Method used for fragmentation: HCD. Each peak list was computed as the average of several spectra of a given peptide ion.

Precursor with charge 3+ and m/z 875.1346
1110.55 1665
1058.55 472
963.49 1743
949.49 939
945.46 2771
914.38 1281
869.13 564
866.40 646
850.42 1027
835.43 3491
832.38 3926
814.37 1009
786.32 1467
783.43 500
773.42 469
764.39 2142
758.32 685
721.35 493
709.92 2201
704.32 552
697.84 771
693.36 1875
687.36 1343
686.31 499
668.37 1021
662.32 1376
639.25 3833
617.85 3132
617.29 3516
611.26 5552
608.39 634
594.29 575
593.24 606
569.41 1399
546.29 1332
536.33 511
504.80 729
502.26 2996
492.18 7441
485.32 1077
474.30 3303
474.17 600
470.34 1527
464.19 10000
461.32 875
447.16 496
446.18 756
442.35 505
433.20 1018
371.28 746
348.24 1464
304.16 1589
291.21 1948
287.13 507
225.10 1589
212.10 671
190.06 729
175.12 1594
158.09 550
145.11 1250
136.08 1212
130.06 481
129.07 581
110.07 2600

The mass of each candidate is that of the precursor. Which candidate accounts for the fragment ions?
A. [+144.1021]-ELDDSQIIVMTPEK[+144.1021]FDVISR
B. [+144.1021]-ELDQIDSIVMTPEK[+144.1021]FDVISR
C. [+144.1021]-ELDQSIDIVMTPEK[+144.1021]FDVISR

A = [+144.1021]-ELDDSQIIVMTPEK[+144.1021]FDVISR.

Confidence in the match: high
Assignments:
ion	m/z
intact tag	145.11
y1-NH3	158.09
y1	175.12
y4	474.30
b3	502.26
y7(2+)	504.80
b4	617.29
y9(2+)	617.85
y10(2+)	668.37
b5-H2O	686.31
b5	704.32
y12(2+)	783.43
b6-H2O	814.37
b6	832.38
parent-H2O(3+)	869.13
b7	945.46
b8	1058.55